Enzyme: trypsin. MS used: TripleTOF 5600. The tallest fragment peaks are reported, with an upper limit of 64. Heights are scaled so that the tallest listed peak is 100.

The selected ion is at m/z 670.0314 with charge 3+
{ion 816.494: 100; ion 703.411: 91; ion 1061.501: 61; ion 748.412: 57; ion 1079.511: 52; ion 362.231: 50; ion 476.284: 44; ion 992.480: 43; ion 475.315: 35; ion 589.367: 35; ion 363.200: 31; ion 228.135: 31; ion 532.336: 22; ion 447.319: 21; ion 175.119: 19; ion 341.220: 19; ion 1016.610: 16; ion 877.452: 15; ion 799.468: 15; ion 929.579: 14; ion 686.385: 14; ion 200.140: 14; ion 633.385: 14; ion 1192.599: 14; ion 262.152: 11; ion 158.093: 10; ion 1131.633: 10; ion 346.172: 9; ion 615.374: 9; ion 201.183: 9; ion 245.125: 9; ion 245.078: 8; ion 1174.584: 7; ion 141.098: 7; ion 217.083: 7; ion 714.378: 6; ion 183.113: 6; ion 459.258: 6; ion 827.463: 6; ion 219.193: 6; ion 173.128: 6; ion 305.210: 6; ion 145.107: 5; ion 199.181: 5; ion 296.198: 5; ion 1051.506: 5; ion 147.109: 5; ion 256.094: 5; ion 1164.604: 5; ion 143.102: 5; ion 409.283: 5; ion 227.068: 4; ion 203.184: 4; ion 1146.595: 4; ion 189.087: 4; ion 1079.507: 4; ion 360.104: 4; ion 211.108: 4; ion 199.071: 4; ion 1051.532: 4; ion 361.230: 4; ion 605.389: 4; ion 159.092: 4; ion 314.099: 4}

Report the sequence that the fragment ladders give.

A precursor at m/z 670.0314 with charge 3+ means a neutral mass of 2007.072 Da.

Take water plus a proton (19.018) as the start and read the y series from the C-terminus:
y1 175.119: +156.101 = R
y2 262.152: +87.033 = S
y3 363.200: +101.048 = T
y4 476.284: +113.084 = L/I
y5 589.367: +113.083 = L/I
y6 703.411: +114.044 = N
y7 816.494: +113.083 = L/I
y8 929.579: +113.085 = L/I
y9 1016.610: +87.031 = S
y10 1131.633: +115.023 = D
What is left from the last y ion to MH+: 876.45 = an unread stretch

Stepping through the b ions from the N-terminus, beginning from a proton (1.007):
b1 362.231: +361.224 = G with the terminal +304.21
b2 475.315: +113.084 = L/I
b3 532.336: +57.021 = G
b4 633.385: +101.049 = T
b5 748.412: +115.027 = D
b6 877.452: +129.040 = E
b7 992.480: +115.028 = D
b8 1079.511: +87.031 = S
b9 1192.599: +113.088 = L/I

The matched peptide reads [+304.2054]-GLGTDEDSILNLLTSR and has a calculated mass of 2007.079 Da. The masses do not tell L from I, so that choice is not read from the ladders.

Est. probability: 99%
Ions assigned: y7 (816.494) | y6 (703.411) | b8-H2O (1061.501) | b5 (748.412) | b8 (1079.511) | b1 (362.231) | y4 (476.284) | b7 (992.480) | b2 (475.315) | y5 (589.367) | y3 (363.200) | int. LN (228.135) | b3 (532.336) | a2 (447.319) | y1 (175.119) | int. ILN (341.220) | y9 (1016.610) | b6 (877.452) | y7-NH3 (799.468) | y8 (929.579) | y6-NH3 (686.385) | int. LN-CO (200.140) | b4 (633.385) | b9 (1192.599) | y2 (262.152) | y1-NH3 (158.093) | y10 (1131.633) | y3-NH3 (346.172) | b4-H2O (615.374) | y2-NH3 (245.125) | int. DE (245.078) | b9-H2O (1174.584) | int. TD (217.083) | y4-NH3 (459.258) | whole tag (305.210) | a9 (1164.604) | int. DE-H2O (227.068) | int. TS (189.087) | int. DED (360.104) | int. TD-H2O (199.071) | a4 (605.389)